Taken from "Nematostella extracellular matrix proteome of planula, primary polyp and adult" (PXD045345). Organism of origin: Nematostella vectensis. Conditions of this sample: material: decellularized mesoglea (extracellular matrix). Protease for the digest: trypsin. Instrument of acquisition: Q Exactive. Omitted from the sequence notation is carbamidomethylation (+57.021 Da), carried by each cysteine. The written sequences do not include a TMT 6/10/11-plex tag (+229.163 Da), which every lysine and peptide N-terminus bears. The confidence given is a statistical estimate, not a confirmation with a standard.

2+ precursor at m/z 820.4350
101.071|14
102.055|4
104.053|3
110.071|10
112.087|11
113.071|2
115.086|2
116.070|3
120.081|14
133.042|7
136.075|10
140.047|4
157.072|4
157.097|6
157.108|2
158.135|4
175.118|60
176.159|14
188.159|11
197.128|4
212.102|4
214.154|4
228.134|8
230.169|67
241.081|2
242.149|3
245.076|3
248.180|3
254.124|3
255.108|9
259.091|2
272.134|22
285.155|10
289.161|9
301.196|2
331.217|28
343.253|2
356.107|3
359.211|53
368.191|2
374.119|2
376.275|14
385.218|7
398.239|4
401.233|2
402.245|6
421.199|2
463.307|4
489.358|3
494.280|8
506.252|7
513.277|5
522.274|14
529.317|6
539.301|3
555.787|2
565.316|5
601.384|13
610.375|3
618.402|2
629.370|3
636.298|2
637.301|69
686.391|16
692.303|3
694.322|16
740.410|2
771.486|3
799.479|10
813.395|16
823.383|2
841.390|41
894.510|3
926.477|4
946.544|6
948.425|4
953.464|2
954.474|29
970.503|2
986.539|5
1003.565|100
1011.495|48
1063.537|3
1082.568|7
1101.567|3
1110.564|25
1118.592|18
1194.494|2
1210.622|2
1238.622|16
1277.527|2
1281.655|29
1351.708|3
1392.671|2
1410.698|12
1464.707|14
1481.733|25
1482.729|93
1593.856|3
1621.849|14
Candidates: {"EYDGFLGVQINR": "99%"}
PTMs: only the fixed ones | Formula: C71[13C]4H115N18[15N]O22 | Protein: Uncharacterized protein (NEMVEDRAFT_v1g188642, A7SDW7) | Species: Nematostella vectensis | Measured neutral mass: 1638.855 Da | Residues the ladder does not order: none
Peak assignments: 101.071 [immonium Q], 102.055 [immonium E], 112.087 [immonium R-NH3], 120.081 [immonium F], 136.075 [immonium Y], 157.097 [int GV], 157.108 [y1-H2O], 175.118 [y1], 214.154 [int QI-CO], 228.134 [int VQ], 230.169 [tag ion], 242.149 [int QI], 272.134 [y2-NH3], 285.155 [int GVQ], 289.161 [y2], 331.217 [a1], 359.211 [b1], 385.218 [y3-NH3], 398.239 [int LGVQ], 402.245 [y3], 494.280 [a2], 513.277 [y4-NH3], 522.274 [b2], 629.370 [y5], 637.301 [b3], 686.391 [y6], 694.322 [b4], 799.479 [y7], 813.395 [a5], 823.383 [b5-H2O], 841.390 [b5], 926.477 [a6], 946.544 [y8], 954.474 [b6], 986.539 [y9-NH3], 1003.565 [y9], 1011.495 [b7], 1082.568 [a8], 1101.567 [y10-NH3], 1110.564 [b8], 1118.592 [y10], 1210.622 [a9], 1238.622 [b9], 1281.655 [y11], 1351.708 [b10]